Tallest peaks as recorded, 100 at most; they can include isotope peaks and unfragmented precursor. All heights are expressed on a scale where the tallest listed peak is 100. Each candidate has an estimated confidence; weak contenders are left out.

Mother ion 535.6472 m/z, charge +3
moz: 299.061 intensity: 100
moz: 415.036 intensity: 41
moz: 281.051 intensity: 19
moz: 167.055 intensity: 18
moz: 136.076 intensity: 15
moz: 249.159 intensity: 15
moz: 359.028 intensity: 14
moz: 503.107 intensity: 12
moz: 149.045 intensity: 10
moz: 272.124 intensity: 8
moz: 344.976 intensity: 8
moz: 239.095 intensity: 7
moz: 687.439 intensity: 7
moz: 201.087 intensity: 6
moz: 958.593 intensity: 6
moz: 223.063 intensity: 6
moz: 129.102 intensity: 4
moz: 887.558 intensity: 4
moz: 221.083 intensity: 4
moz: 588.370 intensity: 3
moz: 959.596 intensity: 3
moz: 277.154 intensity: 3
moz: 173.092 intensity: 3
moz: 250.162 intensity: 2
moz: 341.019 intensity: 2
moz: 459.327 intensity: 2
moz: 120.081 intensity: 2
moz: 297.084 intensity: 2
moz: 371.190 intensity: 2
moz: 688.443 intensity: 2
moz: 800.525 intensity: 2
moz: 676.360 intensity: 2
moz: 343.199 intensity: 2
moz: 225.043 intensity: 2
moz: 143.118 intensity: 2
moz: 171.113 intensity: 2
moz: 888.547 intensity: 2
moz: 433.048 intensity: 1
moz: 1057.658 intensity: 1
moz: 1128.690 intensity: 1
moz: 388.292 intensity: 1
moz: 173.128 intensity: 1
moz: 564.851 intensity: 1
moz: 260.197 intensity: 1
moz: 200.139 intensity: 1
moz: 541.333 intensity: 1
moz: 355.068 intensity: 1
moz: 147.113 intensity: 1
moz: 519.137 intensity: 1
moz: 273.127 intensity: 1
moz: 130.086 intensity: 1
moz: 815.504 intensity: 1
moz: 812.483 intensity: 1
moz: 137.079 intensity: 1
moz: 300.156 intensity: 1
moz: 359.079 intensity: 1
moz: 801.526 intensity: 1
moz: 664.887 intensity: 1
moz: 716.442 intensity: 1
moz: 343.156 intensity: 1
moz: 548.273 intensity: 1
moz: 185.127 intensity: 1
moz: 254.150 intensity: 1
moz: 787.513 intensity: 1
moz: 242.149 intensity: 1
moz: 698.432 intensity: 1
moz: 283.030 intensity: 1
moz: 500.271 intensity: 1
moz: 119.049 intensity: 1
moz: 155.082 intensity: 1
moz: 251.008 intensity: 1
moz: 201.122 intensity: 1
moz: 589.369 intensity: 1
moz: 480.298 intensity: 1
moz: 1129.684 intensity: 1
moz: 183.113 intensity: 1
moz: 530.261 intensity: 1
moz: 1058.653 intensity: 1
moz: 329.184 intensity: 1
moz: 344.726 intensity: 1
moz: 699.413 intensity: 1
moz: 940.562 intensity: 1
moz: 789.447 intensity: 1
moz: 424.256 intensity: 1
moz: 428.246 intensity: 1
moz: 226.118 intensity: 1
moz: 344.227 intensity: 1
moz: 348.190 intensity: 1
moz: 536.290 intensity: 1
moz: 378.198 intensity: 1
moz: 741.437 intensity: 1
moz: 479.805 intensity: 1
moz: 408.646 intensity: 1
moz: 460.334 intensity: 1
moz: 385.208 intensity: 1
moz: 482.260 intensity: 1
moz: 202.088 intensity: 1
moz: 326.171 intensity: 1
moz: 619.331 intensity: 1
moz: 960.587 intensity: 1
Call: YIAEAVASIVEAKLK [99%]
PTMs: none
Calculated monoisotopic mass: 1603.9185 Da
Share of listed intensity explained: 22%
Bonds covered: 13 of 14
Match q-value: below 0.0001
Protein match: Regulator of nonsense transcripts 2 (Upf2, A2AT37)
Organism: Mus musculus
Observed mass: 1603.920 Da
Residues the ladder does not order: Y1-I2
Assigned peaks: immonium Y at 136.076 | a2+ at 249.159 | y6+ at 687.439 | y9+ at 958.593 | y1-H2O+ at 129.102 | y8+ at 887.558 | y5+ at 588.370 | y9+ iso1 at 959.596 | b2+ at 277.154 | a2+ iso1 at 250.162 | y4+ at 459.327 | y6+ iso1 at 688.443 | y7+ at 800.525 | y10+ at 1057.658 | y11+ at 1128.690 | y3+ at 388.292 | y11++ at 564.851 | y2+ at 260.197 | y1+ at 147.113 | y1-NH3+ at 130.086 | immonium Y iso1 at 137.079 | y7+ iso1 at 801.526 | y13++ at 664.887 | b5+ at 548.273 | y5+ iso1 at 589.369 | y11+ iso1 at 1129.684 | b5-H2O+ at 530.261 | y10+ iso1 at 1058.653 | y6++ at 344.227 | b3+ at 348.190 | y9++ at 479.805 | y4+ iso1 at 460.334

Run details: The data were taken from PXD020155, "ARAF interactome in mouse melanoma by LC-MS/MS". The biological material was derived from Mus musculus. Recorded for this sample: strain: NRAS-mutated mouse melanoma cells; material: cultured melanoma cells; medium: HAM F-12 with 10% fetal bovine serum; extract: anti-ARAF immunoprecipitation, on-bead tryptic digest. The digest was prepared with trypsin. Spectra from Q Exactive HF-X, fragmentation method HCD.